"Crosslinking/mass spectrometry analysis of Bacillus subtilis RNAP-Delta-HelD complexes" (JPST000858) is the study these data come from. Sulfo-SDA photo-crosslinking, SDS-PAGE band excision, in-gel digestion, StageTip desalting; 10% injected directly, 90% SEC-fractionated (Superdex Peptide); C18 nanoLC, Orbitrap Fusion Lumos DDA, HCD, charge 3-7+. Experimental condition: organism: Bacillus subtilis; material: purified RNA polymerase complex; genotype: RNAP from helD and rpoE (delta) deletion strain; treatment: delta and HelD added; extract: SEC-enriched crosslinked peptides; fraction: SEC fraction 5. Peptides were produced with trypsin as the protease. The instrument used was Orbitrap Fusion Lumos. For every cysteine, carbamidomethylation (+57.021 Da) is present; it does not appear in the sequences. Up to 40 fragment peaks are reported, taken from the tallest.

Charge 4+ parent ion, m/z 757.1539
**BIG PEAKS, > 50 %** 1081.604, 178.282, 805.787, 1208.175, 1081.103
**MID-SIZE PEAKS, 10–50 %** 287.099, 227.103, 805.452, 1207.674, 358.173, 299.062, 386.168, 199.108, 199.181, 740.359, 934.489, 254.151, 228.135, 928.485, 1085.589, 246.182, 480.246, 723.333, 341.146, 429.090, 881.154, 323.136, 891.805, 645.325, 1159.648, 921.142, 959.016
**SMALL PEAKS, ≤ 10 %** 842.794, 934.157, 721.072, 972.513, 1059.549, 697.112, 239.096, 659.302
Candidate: GDNVPEPGVPESFKVLIKELQSLGMDVK
Estimated probability: 0.60
Observed mass: 3024.586 Da
Fragment matches: 246.182 is y2, 1081.103 is y19++, 721.072 is y19+++, 1207.674 is y22++, 805.452 is y22+++, 287.099 is b3, 386.168 is b4, 645.325 is y6-NH3, 972.513 is y9-H2O, 358.173 is a4, 254.151 is PGV internal, 480.246 is PEPGV internal, 805.787 is y22+++ M+1, 1081.604 is y19++ M+1, 1208.175 is y22++ M+1